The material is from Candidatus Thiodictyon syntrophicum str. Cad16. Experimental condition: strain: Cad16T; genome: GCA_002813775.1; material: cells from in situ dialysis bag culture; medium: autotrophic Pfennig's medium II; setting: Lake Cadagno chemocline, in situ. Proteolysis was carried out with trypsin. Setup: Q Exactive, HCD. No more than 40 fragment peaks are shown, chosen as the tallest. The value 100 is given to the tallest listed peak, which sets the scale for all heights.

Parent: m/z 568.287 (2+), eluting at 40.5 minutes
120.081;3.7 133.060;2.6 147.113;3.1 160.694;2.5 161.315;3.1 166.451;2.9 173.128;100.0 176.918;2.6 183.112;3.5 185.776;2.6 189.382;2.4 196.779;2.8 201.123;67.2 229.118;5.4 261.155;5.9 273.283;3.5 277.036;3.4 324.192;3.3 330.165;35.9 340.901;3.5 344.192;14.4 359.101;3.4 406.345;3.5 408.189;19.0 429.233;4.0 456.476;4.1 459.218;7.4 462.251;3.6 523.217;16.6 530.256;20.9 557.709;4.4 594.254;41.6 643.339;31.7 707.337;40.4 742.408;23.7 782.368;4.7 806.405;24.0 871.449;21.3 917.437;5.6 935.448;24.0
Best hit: SLEVLADM(ox)GGK
Assignment confidence: 99%
Cleavages seen: 8 of 10
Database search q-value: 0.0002
Source protein: Cell surface protein (THSYN_22190, A0A2K8UIC0)
Position in protein: 303-313
Organism: Candidatus Thiodictyon
Peak annotations:
  147.113 y1
  173.128 a2
  183.112 b2-H2O
  201.123 b2
  229.118 internal EV
  261.155 y3
  330.165 b3
  344.192 y4-CH4SO
  408.189 y4
  429.233 b4
  459.218 y9-H2O(2+)
  523.217 y5
  530.256 y6-CH4SO
  594.254 y6
  643.339 y7-CH4SO
  707.337 y7
  742.408 y8-CH4SO
  806.405 y8
  871.449 y9-CH4SO
  917.437 y9-H2O
  935.448 y9